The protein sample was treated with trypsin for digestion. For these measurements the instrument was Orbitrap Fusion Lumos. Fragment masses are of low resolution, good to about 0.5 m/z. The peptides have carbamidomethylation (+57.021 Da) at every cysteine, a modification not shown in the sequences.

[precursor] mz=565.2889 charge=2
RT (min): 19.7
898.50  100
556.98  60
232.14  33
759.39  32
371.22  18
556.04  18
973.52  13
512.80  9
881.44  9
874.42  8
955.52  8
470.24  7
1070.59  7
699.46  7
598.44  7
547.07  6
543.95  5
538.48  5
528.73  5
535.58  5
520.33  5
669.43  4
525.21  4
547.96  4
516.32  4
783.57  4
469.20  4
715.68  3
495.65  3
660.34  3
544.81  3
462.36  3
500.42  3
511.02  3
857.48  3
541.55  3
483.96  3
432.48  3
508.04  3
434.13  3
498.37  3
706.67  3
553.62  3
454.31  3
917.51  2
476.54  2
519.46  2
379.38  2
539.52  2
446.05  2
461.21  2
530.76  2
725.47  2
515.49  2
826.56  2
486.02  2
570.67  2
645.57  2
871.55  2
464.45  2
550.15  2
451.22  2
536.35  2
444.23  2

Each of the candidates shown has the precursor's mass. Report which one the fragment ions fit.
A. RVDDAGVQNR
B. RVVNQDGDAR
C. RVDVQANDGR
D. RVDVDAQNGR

C, i.e. RVDVQANDGR. b and y ions matched in the spectrum: 8 for A, 4 for B, 13 for C and 10 for D.

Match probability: 99%
Assignments: b8 898.50, y2 232.14, y7 759.39, b3 371.22, precursor-H2O^2+ 556.04, y9 973.52, b8-NH3 881.44, y8 874.42, b4 470.24, b5 598.44, b6 669.43, b7 783.57, y6 660.34, y8-NH3 857.48, y4 461.21, y4-NH3 444.23